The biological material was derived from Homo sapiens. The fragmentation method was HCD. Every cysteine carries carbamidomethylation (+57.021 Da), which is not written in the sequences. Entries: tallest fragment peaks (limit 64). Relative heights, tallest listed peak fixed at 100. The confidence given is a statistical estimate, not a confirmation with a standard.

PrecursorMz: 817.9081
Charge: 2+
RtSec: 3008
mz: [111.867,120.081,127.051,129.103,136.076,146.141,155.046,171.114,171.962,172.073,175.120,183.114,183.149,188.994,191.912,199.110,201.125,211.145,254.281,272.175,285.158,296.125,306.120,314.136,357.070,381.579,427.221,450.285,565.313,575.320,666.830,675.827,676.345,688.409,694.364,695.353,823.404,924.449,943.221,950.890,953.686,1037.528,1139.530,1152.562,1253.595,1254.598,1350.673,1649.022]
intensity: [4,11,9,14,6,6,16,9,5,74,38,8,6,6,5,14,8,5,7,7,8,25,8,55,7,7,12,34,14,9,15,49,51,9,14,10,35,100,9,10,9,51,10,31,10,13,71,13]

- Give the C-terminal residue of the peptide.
  Arginine, i.e. R.

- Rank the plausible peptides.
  {"GNLPTDITEEDFKR": "99%"}

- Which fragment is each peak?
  {"imm F": 120.081, "b2-NH3": 155.046, "int. PT-CO": 171.114, "b2": 172.073, "y1": 175.120, "int. LP-CO": 183.149, "int. PT": 199.110, "int. LP": 211.145, "b3": 285.158, "int. PTD-H2O": 296.125, "int. PTD": 314.136, "int. LPTD": 427.221, "y3": 450.285, "y4": 565.313, "y11-H2O 2+": 666.830, "y5-H2O": 676.345, "y5": 694.364, "y6": 823.404, "y7": 924.449, "y8": 1037.528, "y9": 1152.562, "y11": 1350.673}

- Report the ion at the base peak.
  Peak at m/z 924.449, assigned y7: the last 7 residues (TEEDFKR), charge 1+.

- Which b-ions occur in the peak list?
  b2 and b3.

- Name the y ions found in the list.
  y1, y3, y4, y5, y6, y7, y8, y9 and y11.

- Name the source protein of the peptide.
  Paraspeckle component 1 (PSPC1, Q8WXF1), residues 87 to 100.